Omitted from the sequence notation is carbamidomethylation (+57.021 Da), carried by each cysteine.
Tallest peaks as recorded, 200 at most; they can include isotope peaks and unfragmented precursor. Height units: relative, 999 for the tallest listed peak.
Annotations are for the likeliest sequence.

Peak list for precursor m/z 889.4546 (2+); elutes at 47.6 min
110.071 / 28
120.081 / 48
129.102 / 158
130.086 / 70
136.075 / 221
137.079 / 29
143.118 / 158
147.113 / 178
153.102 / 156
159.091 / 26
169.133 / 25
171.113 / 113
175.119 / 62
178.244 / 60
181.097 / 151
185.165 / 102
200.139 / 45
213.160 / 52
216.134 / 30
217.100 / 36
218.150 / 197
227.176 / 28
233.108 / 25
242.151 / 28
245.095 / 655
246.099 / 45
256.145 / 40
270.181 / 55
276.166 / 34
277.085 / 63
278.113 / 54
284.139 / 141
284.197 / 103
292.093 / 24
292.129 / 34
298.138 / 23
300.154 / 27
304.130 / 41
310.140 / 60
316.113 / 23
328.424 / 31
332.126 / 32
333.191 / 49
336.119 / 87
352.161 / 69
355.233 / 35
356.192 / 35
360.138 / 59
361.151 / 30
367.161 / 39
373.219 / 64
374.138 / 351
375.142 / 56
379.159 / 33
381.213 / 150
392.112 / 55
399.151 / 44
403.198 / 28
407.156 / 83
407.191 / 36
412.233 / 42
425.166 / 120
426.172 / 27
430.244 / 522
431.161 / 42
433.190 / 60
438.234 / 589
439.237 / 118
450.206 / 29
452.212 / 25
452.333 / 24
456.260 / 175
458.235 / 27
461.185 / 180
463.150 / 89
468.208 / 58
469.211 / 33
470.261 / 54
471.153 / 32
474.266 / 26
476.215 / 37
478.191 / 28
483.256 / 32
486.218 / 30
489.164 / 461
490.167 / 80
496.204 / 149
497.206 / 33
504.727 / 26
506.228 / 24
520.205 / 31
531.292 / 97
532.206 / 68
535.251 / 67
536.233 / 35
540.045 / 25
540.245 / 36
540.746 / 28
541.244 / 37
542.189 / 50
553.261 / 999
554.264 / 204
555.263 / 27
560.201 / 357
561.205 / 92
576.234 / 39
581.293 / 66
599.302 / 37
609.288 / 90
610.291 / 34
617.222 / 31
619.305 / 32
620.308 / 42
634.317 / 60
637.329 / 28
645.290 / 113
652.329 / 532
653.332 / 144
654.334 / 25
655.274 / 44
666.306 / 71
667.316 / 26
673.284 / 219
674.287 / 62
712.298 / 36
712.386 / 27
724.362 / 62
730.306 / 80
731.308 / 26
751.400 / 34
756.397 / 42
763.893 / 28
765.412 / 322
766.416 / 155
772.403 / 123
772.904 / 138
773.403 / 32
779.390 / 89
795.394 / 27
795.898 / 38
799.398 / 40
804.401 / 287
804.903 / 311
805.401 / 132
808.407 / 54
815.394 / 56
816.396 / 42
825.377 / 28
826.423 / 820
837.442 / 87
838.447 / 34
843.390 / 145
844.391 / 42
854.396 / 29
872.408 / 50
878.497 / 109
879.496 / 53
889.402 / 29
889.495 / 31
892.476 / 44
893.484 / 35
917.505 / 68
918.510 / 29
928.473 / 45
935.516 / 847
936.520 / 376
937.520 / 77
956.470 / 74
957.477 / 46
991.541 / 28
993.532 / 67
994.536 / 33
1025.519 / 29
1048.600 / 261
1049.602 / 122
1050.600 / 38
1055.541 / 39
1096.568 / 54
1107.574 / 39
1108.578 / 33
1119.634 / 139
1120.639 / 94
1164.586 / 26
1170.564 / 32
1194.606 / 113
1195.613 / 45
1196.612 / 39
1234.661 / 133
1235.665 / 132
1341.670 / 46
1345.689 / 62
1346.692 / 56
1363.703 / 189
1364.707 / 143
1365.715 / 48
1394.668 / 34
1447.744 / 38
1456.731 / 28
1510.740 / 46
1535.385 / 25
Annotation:
ion	m/z
y1	147.11
y2	218.15
y3	381.21
y4	438.23
y5	553.26
y6	652.33
y7	765.41
y8	878.50
y9	935.52
y10	1048.60
y11	1119.63
y12	1234.66
y13	1363.70
y14	1510.74
y15^2+	804.40
b2	171.11
b7	730.31
b8	843.39
y1-18	129.10
y1-17	130.09
y2-18	200.14
y5-17	536.23
y13-18	1345.69
y15-64^2+	772.40
y15-18^2+	795.39
b2-18	153.10
b7-64	666.31
b7-18	712.30
b8-64	779.39
b8-18	825.38
a2	143.12
a8	815.39
internal IV-28	185.17
internal IV	213.16
internal PM[Oxidation]-28	217.10
internal LI	227.18
internal AIG	242.15
internal PM[Oxidation]	245.10
internal M[Oxidation]E	277.09
internal IGL	284.20
internal GYA	292.13
internal DAI	300.15
internal EDA	316.11
internal N[Deamidated]GY	336.12
internal AIGL	355.23
internal PM[Oxidation]E	374.14
internal M[Oxidation]ED	392.11
internal N[Deamidated]GYA	407.16
internal M[Oxidation]EDA	463.15
internal PM[Oxidation]ED	489.16
internal PM[Oxidation]EDA	560.20
internal PM[Oxidation]EDAI	673.28
imm Y	136.08
imm Y 13C	137.08
internal PM[Oxidation] 13C	246.10
internal PM[Oxidation]E 13C	375.14
y4 13C	439.24
internal PM[Oxidation]ED 13C	490.17
y5 13C	554.26
y5 13C2	555.26
internal PM[Oxidation]EDA 13C	561.21
y6 13C	653.33
y6 13C2	654.33
b7-64 13C	667.32
internal PM[Oxidation]EDAI 13C	674.29
b7 13C	731.31
y7 13C	766.42
y15-64^2+ 13C	772.90
y15-64^2+ 13C2	773.40
y15-18^2+ 13C	795.90
y15^2+ 13C	804.90
y15^2+ 13C2	805.40
a8 13C	816.40
b8 13C	844.39
y8 13C	879.50
y9 13C	936.52
y9 13C2	937.52
y10 13C	1049.60
y10 13C2	1050.60
y11 13C	1120.64
y12 13C	1235.67
y13-18 13C	1346.69
y13 13C	1364.71
y13 13C2	1365.72
Best hit: GIPM[Oxidation]EDAIGLIVN[Deamidated]GYAK - 98%
Modified residues: oxidation on M4 and deamidation on N13; Formula: C79H128N18O26S; Error: -1.2 ppm; Bond coverage: 15 of 16; Observed mass: 1776.895 Da; Order taken from the database: G1-I2

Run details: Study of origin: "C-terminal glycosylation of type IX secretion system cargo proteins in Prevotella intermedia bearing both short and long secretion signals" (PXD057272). Organism: Prevotella intermedia ATCC 25611 = DSM 20706. Experimental condition: strain: ATCC 25611; medium: brain-heart infusion and tryptic soy broth with hemin, vitamin K and cysteine; time: 24 h growth. enzyme=trypsin. Which instrument? Orbitrap Fusion Lumos.